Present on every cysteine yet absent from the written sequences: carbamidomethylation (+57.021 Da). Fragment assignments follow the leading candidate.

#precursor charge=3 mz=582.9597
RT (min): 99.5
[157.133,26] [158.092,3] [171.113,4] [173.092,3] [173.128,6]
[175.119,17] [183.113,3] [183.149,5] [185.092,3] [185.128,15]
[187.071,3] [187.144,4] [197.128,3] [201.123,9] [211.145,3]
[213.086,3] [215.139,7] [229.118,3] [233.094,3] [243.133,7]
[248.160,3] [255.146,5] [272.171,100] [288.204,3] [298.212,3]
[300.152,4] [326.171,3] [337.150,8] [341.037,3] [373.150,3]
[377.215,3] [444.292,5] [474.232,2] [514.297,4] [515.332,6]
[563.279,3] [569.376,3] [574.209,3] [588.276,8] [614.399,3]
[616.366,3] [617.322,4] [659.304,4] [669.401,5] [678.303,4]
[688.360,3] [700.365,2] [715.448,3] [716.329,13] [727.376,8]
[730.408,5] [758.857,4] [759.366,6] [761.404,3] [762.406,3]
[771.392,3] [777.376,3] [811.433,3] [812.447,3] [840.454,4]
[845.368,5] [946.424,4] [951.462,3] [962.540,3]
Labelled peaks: 175.12 y1; 272.17 y2; 474.23 y4; 588.28 y5; 659.30 y6; 716.33 y7; 845.37 y8; 946.42 y9; 185.13 b2; 298.21 b3; 688.36 b7; 158.09 y1-17; 255.15 y2-17; 157.13 a2; 171.11 int(GL); 185.09 int(DP-28); 187.07 int(EG); 187.14 int(LT-28); 197.13 int(LT-18); 213.09 int(DP); 215.14 int(LT); 243.13 int(LE); 300.15 int(LEG)
First choice: AILEGFGLTEGANSDPR
How sure: very high, 99%
Chemical formula: C75H119N21O27 | Bond coverage: 11 of 16 | Protein: ferredoxin--NADP(+) reductase (SPO2637, Q5LQ59) | Position in protein: 251-267 | Taxon: Ruegeria pomeroyi | Neutral mass: 1745.857 Da | Residues the ladder does not order: A1-I2, E4-G7, S14-D15
Probable co-eluting peptide: AGADVIYAPLVDADTTR, charge 3, m/z 583.30; its peaks: 377.22 y3; 563.28 y5; 678.30 y6; 777.38 y7

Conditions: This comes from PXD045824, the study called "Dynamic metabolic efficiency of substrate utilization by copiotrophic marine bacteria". Species listed for the study: Alteromonas macleodii and Ruegeria pomeroyi DSS-3. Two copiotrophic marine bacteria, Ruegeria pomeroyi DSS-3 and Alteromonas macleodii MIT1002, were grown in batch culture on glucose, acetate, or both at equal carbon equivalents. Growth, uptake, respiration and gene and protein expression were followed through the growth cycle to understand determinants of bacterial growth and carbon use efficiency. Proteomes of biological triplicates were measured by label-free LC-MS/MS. Sample conditions: strain: DSS-3; material: cells; medium: acetate. Proteins were proteolysed with trypsin. The mass spectrometer was Orbitrap Fusion.